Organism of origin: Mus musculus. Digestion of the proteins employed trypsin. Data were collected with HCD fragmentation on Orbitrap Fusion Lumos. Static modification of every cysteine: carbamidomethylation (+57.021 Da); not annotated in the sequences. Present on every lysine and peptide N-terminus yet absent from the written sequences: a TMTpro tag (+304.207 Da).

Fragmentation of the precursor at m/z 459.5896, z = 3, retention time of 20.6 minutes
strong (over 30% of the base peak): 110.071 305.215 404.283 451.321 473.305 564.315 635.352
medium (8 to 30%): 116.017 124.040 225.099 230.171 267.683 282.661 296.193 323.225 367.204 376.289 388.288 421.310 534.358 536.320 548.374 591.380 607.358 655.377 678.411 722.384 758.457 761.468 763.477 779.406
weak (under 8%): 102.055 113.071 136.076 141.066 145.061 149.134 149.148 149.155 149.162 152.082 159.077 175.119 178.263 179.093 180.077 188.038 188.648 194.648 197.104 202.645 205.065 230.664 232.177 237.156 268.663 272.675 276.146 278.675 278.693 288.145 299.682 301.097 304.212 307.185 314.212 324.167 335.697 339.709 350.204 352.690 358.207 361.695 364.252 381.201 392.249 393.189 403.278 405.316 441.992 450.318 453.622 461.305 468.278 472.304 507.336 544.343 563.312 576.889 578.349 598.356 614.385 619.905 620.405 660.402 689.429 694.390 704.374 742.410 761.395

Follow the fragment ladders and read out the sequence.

The neutral mass of the precursor (m/z 459.5896, 3+) is 1375.747 Da.

y ladder from the C-terminus, baseline water + proton = 19.018:
y1 451.321: +432.303 = K(+304.21)
y2 598.356: +147.035 = M(+15.99)
y3 655.377: +57.021 = G
y4 742.410: +87.033 = S
Step from the last y ion to MH+: 634.34 = an open gap

b ions in order from the N-terminus, measured from a proton (1.007):
b1 404.283: +403.276 = V with the terminal +304.21
b2 564.315: +160.032 = C(+57.02)
b3 635.352: +71.037 = A
b4 722.384: +87.032 = S
b5 779.406: +57.022 = G
Interval from the last b ion to the full peptide (MH+ less H2O): 579.34 = possibly K(+304.21) + M(+15.99)

The sequence assigned to this spectrum is VCASGM[+15.9949]K, and its computed mass is 1375.745 Da.

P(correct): 0.99
Ion assignments:
| m/z | ion |
|---|---|
| 267.683 | y2-CH4SO²⁺ |
| 299.682 | y2²⁺ |
| 305.215 | whole tag |
| 376.289 | a1 |
| 404.283 | b1 |
| 451.321 | y1 |
| 534.358 | y2-CH4SO |
| 536.320 | a2 |
| 564.315 | b2 |
| 591.380 | y3-CH4SO |
| 598.356 | y2 |
| 607.358 | a3 |
| 635.352 | b3 |
| 655.377 | y3 |
| 678.411 | y4-CH4SO |
| 694.390 | a4 |
| 704.374 | b4-H2O |
| 722.384 | b4 |
| 742.410 | y4 |
| 761.395 | b5-H2O |
| 779.406 | b5 |